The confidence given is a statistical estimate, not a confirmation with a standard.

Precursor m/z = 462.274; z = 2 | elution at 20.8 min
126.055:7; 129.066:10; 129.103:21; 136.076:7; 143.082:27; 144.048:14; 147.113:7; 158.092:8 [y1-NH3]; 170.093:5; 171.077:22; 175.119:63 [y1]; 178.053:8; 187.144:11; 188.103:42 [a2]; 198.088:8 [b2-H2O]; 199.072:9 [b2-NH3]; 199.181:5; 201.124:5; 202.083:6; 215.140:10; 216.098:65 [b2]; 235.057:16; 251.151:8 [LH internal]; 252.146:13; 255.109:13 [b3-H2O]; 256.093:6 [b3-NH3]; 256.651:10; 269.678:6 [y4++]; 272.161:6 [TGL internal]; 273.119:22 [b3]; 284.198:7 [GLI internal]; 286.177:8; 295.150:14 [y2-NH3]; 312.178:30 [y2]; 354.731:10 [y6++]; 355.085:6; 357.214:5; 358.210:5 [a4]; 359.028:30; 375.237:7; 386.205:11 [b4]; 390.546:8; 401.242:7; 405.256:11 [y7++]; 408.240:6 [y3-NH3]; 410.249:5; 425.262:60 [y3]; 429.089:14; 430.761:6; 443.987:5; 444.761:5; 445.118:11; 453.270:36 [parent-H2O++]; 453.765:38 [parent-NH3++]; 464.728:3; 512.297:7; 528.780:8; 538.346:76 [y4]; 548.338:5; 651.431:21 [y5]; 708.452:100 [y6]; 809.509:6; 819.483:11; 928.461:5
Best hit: NTGLILHR
Probability correct: 0.99
Could also be: none
Modifications: none | Explained intensity: 65% | Cleavages seen: 7 of 7 | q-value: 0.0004 | Protein's organism: Dictyostelium discoideum | Precursor neutral mass: 922.533 Da

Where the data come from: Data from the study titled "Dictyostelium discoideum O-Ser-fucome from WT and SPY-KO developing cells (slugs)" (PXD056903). The sample was obtained from Dictyostelium discoideum. Experimental condition: strain: AX3; genotype: wild type; treatment: immunoprecipitation with anti-O-Ser-fucose antibody; extract: anti-FOS immunoprecipitate. The peptides come from proteins digested with trypsin. Acquisition: HCD on Q Exactive Plus.